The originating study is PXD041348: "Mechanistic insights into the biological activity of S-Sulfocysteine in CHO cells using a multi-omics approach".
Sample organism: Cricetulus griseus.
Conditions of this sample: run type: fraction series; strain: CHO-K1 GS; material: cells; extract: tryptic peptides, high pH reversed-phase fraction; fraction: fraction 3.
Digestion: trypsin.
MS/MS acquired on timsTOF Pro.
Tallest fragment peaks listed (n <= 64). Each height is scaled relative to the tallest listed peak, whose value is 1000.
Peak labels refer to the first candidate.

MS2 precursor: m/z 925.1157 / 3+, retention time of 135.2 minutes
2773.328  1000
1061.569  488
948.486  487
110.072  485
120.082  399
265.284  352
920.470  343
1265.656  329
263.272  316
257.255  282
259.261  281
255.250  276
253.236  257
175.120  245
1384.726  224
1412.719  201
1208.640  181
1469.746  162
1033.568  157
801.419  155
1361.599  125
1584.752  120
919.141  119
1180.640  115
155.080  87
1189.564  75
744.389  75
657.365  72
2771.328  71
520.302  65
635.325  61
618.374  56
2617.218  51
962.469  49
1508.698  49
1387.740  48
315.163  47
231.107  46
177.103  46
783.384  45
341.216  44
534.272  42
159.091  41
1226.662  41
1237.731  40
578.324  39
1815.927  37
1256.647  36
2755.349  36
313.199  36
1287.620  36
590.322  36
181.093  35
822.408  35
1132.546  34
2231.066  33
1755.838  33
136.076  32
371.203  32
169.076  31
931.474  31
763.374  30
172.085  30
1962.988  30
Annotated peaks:
y1	175.120
y4	534.272
y5	635.325
y6	763.374
y11	1132.546
y12	1189.564
y14	1361.599
y15	1508.698
b2	520.302
b3	657.365
b4	744.389
b5	801.419
b6	948.486
b7	1061.569
b8	1208.640
b9	1265.656
b10	1412.719
b11	1469.746
b12	1584.752
b15	1755.838
b6-NH3	931.474
a7	1033.568
a8	1180.640
a10	1384.726
parent	2773.328
internal GP	155.080
immonium H	110.072
immonium F	120.082
Call: (tmtpro)-TNHSGFLFGFGDGGGGPTQTMLDR - firm, 99%
PTMs: a TMTpro tag on the N-terminus; Molecular formula: C115[13C]7H182N32[15N]2O38S; Precursor mass error: +0.1 ppm; Explained intensity: 62%; Bond coverage: 17 of 23; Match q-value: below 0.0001; Neutral mass: 2772.325 Da